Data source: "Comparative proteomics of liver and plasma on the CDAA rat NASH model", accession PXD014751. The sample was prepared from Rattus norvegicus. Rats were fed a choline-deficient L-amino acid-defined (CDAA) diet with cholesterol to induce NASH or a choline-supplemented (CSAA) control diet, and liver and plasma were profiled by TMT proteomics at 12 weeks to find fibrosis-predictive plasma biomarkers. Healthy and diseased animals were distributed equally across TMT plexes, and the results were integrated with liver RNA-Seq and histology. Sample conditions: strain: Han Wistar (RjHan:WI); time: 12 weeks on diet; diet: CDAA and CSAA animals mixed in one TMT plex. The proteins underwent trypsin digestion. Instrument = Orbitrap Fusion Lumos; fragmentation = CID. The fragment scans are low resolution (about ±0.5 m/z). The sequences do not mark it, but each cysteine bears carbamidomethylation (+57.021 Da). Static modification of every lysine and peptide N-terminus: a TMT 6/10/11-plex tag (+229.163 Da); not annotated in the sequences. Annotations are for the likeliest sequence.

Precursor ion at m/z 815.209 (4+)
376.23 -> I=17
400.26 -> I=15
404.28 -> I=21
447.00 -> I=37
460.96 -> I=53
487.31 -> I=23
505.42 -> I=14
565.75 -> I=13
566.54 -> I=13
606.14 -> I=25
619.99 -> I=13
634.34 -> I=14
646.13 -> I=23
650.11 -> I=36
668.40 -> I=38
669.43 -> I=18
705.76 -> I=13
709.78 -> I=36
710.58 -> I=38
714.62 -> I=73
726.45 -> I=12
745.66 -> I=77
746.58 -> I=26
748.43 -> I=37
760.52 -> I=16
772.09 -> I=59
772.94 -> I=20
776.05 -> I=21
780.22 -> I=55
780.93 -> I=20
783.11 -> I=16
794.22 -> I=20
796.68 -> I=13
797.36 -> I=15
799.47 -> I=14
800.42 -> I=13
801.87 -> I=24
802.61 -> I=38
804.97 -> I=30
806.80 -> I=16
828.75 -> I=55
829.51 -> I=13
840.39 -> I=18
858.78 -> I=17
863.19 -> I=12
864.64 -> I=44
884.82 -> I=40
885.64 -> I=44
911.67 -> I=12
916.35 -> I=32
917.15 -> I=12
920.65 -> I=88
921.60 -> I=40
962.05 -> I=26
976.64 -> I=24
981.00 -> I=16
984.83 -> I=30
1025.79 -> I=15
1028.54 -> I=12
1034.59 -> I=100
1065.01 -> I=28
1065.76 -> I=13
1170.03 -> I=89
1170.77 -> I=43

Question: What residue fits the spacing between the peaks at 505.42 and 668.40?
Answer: A difference of 162.98 is observed; it matches tyrosine (Y), residue mass 163.06.

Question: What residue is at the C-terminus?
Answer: K, that is, lysine.

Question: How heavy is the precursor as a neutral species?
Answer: Multiplying (m/z − 1.00728) by 4 gives a neutral mass of 3256.807 Da.

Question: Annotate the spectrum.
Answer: y1 +K at 376.23, y2 +E at 505.42, y3 +Y at 668.40, y5 +GD at 840.39, y7^2 +TK at 650.11, y8^2 +E at 714.62, y9^2 +D at 772.09, y10^2 +L at 828.75, y11^2 +I at 884.82, y13^2 +QA at 984.83, y14^2 +C at 1065.01, y16^2 +PL at 1170.03, y16^3 at 780.22, b3^2 +KYG at 404.28, b4^2 +I at 460.96, b7^2 +PLC at 646.13, b9^2 +QA at 745.66, b10^2 +I at 801.87, b11^2 +L at 858.78, b12^2 +D at 916.35, b13^2 +E at 981.00, y2-H2O at 487.31, b4 or y12^2 at 920.65, y3+i at 669.43

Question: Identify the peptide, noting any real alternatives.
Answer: KYGIPLCQAILDETKGDYEK (99%)

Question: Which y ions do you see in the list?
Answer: y1, y2, y3, y5, y7, y8, y9, y10, y11, y13, y14 and y16.

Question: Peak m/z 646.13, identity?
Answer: Peak m/z 646.13 -> b7^2: the first 7 residues (KYGIPLC), charge 2+.

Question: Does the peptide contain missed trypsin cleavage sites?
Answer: Missed cleavage count: 2; located after K1 and K15.

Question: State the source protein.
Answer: Annexin A1 (Anxa1, P07150), residues 318 to 337.